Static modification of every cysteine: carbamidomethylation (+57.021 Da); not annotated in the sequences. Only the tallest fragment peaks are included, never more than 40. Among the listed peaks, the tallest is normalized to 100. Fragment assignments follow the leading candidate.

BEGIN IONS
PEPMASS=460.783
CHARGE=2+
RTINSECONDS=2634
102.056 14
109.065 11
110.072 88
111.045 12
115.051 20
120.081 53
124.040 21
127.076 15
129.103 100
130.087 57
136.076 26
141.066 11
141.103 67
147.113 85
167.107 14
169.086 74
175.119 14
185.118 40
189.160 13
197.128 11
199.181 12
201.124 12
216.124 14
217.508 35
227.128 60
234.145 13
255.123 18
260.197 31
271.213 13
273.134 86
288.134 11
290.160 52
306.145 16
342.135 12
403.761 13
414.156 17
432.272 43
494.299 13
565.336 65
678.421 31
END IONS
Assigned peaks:
147.113 y1
260.197 y2
494.299 y4
565.336 y5
678.421 y6
129.103 y1-H2O
130.087 y1-NH3
288.134 internal ASF-H2O
306.145 internal ASF
120.081 immonium F
Best hit: K(gg)LASFLK
How sure: 99%
Could also be: -
Mods: a diglycine remnant of ubiquitin on K1 | Theoretical neutral mass: 919.5491 Da | Explained intensity: 35% | Cleavages seen: 5 of 6 | Taxon: Homo sapiens | Neutral mass: 919.551 Da | Stretches of unproven order: S4-F5

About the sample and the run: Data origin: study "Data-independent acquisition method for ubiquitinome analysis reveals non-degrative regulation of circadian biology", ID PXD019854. Sample species: Homo sapiens. Experimental condition: strain: U2OS; material: cells; treatment: MG132 (proteasome inhibitor); dose: 10 µM; time: 4 h; medium: DMEM with 10% fetal bovine serum; extract: diGly (K-ε-GG) antibody enrichment; fraction: pool P1. The protease here was trypsin. Instrument used: Q Exactive. Fragmentation used: HCD.